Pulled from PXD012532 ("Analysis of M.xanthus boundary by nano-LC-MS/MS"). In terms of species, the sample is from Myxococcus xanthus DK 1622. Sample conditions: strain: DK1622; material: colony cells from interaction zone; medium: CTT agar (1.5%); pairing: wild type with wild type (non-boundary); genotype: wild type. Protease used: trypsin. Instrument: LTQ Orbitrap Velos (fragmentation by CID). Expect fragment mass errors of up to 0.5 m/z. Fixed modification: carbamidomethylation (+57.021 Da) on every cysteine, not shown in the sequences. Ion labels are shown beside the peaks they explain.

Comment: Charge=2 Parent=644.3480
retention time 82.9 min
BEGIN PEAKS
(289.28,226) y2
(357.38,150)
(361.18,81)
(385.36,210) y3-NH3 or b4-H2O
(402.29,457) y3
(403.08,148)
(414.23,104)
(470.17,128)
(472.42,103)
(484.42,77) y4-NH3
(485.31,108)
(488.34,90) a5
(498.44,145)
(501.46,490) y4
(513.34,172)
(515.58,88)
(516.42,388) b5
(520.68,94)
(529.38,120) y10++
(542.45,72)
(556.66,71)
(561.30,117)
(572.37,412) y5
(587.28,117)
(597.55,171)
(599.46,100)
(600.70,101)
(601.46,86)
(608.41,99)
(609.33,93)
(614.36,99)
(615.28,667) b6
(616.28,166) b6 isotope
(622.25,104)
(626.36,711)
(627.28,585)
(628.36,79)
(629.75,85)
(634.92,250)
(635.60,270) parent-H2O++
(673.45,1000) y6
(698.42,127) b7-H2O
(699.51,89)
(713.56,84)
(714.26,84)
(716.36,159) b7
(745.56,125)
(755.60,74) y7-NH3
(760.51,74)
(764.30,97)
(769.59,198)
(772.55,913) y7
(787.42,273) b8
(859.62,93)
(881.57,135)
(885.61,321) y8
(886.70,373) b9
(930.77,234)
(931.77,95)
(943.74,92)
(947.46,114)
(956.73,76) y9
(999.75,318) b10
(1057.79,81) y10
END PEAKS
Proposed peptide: DDTALVTAVLNR
How sure: 99%
Modified residues: none
Monoisotopic mass: 1286.6830 Da
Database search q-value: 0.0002
Species: Myxococcus xanthus
Observed mass: 1286.681 Da
Stretches of unproven order: N11-R12